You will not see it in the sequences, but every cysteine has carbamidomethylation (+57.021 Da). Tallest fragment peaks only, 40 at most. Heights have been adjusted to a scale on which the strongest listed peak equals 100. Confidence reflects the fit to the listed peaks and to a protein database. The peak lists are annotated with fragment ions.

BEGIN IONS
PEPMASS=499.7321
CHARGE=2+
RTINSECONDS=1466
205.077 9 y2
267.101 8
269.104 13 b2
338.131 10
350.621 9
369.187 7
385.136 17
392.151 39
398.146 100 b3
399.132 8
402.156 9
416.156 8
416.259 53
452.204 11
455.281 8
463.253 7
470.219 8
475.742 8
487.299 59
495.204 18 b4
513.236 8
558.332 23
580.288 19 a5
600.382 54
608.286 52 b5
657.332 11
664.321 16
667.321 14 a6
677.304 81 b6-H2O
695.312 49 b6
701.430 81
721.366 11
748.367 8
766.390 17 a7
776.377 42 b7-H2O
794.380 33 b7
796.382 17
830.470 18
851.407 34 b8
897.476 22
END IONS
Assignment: MHEPISVGE, almost certain
Molecular formula: C42H67N11O15S; Precursor mass error: -4.2 ppm; Backbone bonds with an ion: 7 of 8; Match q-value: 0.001; Precursor neutral mass: 997.450 Da; Specificity: one end was not made by the enzyme

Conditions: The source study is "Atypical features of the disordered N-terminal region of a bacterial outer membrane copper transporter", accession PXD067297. Origin (species): Caulobacter vibrioides NA1000. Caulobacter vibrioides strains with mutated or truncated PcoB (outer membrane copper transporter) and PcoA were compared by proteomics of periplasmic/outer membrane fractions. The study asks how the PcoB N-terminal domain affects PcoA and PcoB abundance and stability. Conditions of this sample: strain: NA1000; medium: PYE. Peptides were generated by digestion with trypsin. For these measurements the instrument was timsTOF Pro.